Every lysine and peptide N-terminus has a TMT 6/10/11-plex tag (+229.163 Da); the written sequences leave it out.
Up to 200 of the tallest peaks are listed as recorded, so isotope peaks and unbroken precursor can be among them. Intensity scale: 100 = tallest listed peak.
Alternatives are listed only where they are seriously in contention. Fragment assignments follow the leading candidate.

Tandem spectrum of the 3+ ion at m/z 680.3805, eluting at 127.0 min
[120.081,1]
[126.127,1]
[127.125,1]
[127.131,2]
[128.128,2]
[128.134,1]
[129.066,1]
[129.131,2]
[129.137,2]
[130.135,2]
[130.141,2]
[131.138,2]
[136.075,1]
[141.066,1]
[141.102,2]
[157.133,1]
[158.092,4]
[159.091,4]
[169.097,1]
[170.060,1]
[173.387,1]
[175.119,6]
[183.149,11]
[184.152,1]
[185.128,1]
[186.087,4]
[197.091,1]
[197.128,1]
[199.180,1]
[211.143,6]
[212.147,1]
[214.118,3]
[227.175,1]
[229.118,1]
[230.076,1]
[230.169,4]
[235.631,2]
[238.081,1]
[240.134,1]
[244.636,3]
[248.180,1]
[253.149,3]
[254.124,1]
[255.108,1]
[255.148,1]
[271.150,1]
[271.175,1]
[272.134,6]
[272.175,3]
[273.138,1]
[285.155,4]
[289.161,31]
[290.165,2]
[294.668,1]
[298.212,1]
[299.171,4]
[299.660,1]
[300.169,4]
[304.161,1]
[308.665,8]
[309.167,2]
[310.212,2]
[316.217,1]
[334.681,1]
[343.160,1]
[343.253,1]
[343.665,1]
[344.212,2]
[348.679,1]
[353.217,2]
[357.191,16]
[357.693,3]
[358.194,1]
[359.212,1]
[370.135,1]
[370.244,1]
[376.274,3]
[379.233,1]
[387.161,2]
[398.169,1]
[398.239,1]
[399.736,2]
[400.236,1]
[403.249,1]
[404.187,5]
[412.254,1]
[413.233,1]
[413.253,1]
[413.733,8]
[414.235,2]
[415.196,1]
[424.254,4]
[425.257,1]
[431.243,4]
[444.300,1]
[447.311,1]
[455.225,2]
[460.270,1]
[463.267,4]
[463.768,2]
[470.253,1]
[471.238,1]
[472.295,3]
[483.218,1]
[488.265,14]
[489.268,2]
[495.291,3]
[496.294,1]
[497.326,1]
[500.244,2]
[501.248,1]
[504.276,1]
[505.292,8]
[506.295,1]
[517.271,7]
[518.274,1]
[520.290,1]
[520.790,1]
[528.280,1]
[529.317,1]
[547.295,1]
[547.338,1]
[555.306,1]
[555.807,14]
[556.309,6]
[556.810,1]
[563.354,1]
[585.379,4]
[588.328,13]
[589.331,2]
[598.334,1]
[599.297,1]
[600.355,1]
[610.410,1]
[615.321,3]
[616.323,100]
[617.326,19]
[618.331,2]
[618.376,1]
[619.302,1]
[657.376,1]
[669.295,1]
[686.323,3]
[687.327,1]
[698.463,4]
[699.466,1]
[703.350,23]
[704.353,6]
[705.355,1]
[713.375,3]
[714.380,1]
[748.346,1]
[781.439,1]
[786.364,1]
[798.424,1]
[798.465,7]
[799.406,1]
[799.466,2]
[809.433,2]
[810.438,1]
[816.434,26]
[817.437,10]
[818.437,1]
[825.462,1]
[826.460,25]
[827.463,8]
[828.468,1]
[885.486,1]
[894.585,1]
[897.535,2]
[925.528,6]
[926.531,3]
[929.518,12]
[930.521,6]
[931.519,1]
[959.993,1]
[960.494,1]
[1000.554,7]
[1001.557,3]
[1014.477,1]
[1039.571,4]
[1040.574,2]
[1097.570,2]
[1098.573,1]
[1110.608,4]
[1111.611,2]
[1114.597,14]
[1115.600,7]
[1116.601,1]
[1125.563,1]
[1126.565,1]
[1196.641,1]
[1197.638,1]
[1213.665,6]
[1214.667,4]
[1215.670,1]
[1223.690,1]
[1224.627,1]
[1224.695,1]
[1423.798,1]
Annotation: 175.119 y1, 289.161 y2, 404.187 y3, 517.271 y4, 703.350 y5, 816.434 y6, 929.518 y7, 1000.554 y8, 1114.597 y9, 1213.665 y10, 1423.798 y12, 344.212 b1, 431.243 b2, 488.265 b3, 616.323 b4, 713.375 b5, 826.460 b6, 925.528 b7, 1039.571 b8, 1110.608 b9, 1223.690 b10, 158.092 y1-NH3, 271.150 y2-H2O, 272.134 y2-NH3, 387.161 y3-NH3, 500.244 y4-NH3, 686.323 y5-NH3, 343.665 y5-NH3++, 798.424 y6-H2O, 799.406 y6-NH3, 1097.570 y9-NH3, 1196.641 y10-NH3, 598.334 y10-H2O++, 413.233 b2-H2O, 470.253 b3-H2O, 471.238 b3-NH3, 599.297 b4-NH3, 809.433 b6-NH3, 316.217 a1, 403.249 a2, 460.270 a3, 588.328 a4, 798.465 a6, 897.535 a7, 157.133 internal-AI-CO, 183.149 internal-PL-CO, 185.128 internal-AI, 186.087 internal-GQ, 199.180 internal-II-CO, 211.143 internal-PL, 214.118 internal-VN, 227.175 internal-II, 229.118 internal-LD, 230.076 internal-DN, 272.175 internal-IW-CO, 285.155 internal-VNA, 298.212 internal-AII, 299.171 internal-NAI, 300.169 internal-IW, 310.212 internal-PLV, 343.160 internal-LDN, 398.239 internal-LVNA, 412.254 internal-NAII, 413.253 internal-IIW, 415.196 internal-WLD, 424.254 internal-PLVN, 495.291 internal-PLVNA, 528.280 internal-IWLD, 159.091 immonium W, 230.169 whole tag, 126.127 tag reporter, 127.125 tag reporter, 127.131 tag reporter, 128.128 tag reporter, 128.134 tag reporter, 129.131 tag reporter, 129.137 tag reporter, 130.135 tag reporter, 130.141 tag reporter, 131.138 tag reporter, 184.152 internal-PL-CO iso1, 212.147 internal-PL iso1, 273.138 y2-NH3 iso1, 290.165 y2 iso1, 425.257 internal-PLVN iso1, 489.268 b3 iso1, 496.294 internal-PLVNA iso1, 501.248 y4-NH3 iso1, 518.274 y4 iso1, 589.331 a4 iso1, 617.326 b4 iso1, 618.331 b4 iso2, 687.327 y5-NH3 iso1, 704.353 y5 iso1, 705.355 y5 iso2, 714.380 b5 iso1, 799.466 a6 iso1, 810.438 b6-NH3 iso1, 817.437 y6 iso1, 818.437 y6 iso2, 827.463 b6 iso1, 828.468 b6 iso2, 926.531 b7 iso1, 930.521 y7 iso1, 931.519 y7 iso2, 1001.557 y8 iso1, 1040.574 b8 iso1, 1098.573 y9-NH3 iso1, 1111.611 b9 iso1, 1115.600 y9 iso1, 1116.601 y9 iso2, 1197.638 y10-NH3 iso1, 1214.667 y10 iso1, 1215.670 y10 iso2, 1224.695 b10 iso1
Proposed peptide: NSGQPLVNAIIWLDNR (prob. 0.99)
Mods: only the fixed ones; Formula: C88[13C]4H148N25[15N]O26; Calculated mass: 2038.1163 Da; Precursor mass error: +1.7 ppm; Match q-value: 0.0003; Protein: glycerol kinase (Gk1, Q9W0U0); Position in protein: 110-125; Protein's organism: Drosophila melanogaster; Measured neutral mass: 2038.120 Da

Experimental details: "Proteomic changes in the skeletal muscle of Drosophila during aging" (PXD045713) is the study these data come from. Taxon: Drosophila melanogaster. The sample: run type: fraction series; strain: w1118; material: thorax (skeletal muscle), male; mixed conditions: age 1 week and 8 weeks; fraction: 3. Digestion enzyme: trypsin. Instrument = Orbitrap Fusion; fragmentation = HCD.